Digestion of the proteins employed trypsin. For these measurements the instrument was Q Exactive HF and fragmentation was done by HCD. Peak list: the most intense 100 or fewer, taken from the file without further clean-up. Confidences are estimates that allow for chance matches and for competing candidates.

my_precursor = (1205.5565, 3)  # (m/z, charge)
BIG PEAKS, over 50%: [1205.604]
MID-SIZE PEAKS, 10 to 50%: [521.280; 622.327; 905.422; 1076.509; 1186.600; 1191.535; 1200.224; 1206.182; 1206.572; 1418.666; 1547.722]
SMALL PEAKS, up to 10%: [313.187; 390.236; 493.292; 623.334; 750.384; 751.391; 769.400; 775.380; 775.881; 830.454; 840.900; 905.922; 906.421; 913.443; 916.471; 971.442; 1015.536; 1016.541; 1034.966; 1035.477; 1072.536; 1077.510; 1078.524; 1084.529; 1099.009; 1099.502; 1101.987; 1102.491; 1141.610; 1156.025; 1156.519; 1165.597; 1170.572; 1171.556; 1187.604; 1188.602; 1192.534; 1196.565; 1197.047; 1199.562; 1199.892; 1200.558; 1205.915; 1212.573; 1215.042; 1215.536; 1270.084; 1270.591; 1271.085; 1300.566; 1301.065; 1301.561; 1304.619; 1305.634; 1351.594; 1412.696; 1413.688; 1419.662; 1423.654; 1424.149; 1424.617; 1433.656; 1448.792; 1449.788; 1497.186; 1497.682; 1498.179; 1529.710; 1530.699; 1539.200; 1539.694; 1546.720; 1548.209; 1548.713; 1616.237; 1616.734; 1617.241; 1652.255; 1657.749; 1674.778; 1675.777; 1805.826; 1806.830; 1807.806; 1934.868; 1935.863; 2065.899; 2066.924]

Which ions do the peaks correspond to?
y(4) 390.236 | y(7) 750.384 | y(8) 913.443 | y(9) 1076.509 | y(10) 1191.535 | y(11) 1304.619 | y(12) 1418.666 | y(13) 1546.720 | y(14) 1674.778 | y(15) 1805.826 | y(16) 1934.868 | y(17) 2065.899 | y(18)^2+ 1101.987 | y(20)^2+ 1215.042 | y(22)^2+ 1300.566 | y(24)^2+ 1423.654 | y(27)^2+ 1616.237 | b(4) 313.187 | b(6) 521.280 | b(7) 622.327 | b(8) 769.400 | b(9) 916.471 | b(10) 1015.536 | b(12) 1186.600 | b(14) 1412.696 | b(15)^2+ 775.380 | b(16)^2+ 840.900 | b(17)^2+ 905.422 | b(19)^2+ 1034.966 | b(20)^2+ 1099.009 | b(21)^2+ 1156.025 | b(22)^2+ 1212.573 | b(23)^2+ 1270.084 | b(26)^2+ 1497.186 | y(13)-17 1529.710 | y(14)-17 1657.749 | b(25)-17^2+ 1424.617 | b(27)-17^2+ 1539.200 | a(6) 493.292 | p-18^3+ 1199.562 | p-17^3+ 1199.892 | b(7) isotope 623.334 | y(7) isotope 751.391 | b(15)^2+ isotope 775.881 | b(17)^2+ isotope 905.922 | b(17)^2+ 2nd isotope 906.421 | b(10) isotope 1016.541 | b(19)^2+ isotope 1035.477 | y(9) isotope 1077.510 | b(20)^2+ isotope 1099.502 | y(18)^2+ isotope 1102.491 | b(21)^2+ isotope 1156.519 | b(12) isotope 1187.604 | b(12) 2nd isotope 1188.602 | y(10) isotope 1192.534 | p-17^3+ isotope 1200.224 | p-17^3+ 2nd isotope 1200.558 | y(20)^2+ isotope 1215.536 | b(23)^2+ isotope 1270.591 | b(23)^2+ 2nd isotope 1271.085 | y(22)^2+ isotope 1301.065 | y(22)^2+ 2nd isotope 1301.561 | y(11) isotope 1305.634 | b(14) isotope 1413.688 | y(12) isotope 1419.662 | y(24)^2+ isotope 1424.149 | b(26)^2+ isotope 1497.682 | b(26)^2+ 2nd isotope 1498.179 | b(27)-17^2+ isotope 1539.694 | y(13) isotope 1547.722 | y(13) 2nd isotope 1548.713 | y(27)^2+ isotope 1616.734 | y(27)^2+ 2nd isotope 1617.241 | y(14) isotope 1675.777 | y(15) isotope 1806.830 | y(16) isotope 1935.863

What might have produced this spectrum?
- AVAAAHTFFVGNPEHMEMQQNLDYYQTMSGVK - 0.99

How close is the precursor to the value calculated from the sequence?
Error in ppm: +1.3 (calculated m/z 1205.5549).

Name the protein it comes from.
Prolyl 3-hydroxylase 1 (P3H1, Q32P28), residues 162 to 193.